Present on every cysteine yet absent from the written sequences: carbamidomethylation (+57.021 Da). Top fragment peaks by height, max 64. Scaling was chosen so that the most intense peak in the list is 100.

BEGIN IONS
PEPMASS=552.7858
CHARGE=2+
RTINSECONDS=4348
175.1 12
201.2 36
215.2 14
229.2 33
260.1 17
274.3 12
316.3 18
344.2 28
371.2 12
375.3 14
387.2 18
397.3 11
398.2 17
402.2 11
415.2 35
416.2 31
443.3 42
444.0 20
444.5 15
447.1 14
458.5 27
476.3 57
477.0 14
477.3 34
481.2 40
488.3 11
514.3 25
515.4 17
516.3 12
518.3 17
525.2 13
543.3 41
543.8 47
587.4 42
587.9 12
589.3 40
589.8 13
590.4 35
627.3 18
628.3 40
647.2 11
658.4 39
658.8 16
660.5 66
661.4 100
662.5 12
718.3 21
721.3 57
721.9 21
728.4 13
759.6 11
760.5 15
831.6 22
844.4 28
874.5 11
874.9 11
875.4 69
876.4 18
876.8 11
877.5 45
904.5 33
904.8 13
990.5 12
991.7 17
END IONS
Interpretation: LSDMAEALVR
ID confidence: firm, 99%
Alternatives: nothing close
Elemental formula: C46H81N13O16S | Theoretical neutral mass: 1103.5645 Da | Error: -6.7 ppm | Share of listed intensity explained: 21% | Cleavages seen: 8 of 9 | Protein's organism: Prymnesium parvum | Stretches of unproven order: L1-S2
Identified fragments: 175.1 y1 +R, 274.3 y2 +V, 387.2 y3 +L, 458.5 y4 +A, 587.4 y5 +E, 658.4 y6 +A, 904.5 y8 +DM, 201.2 b2 +LS, 316.3 b3 +D, 447.1 b4 +M, 518.3 b5 +A, 647.2 b6 +E, 718.3 b7 +A, 543.8 precursor-H2O++

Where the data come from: The biological material was derived from Prymnesium parvum. Protein cleavage by trypsin. Note that the data were acquired on Orbitrap Fusion with CID fragmentation. MS2 resolution: low (0.5 m/z tolerance).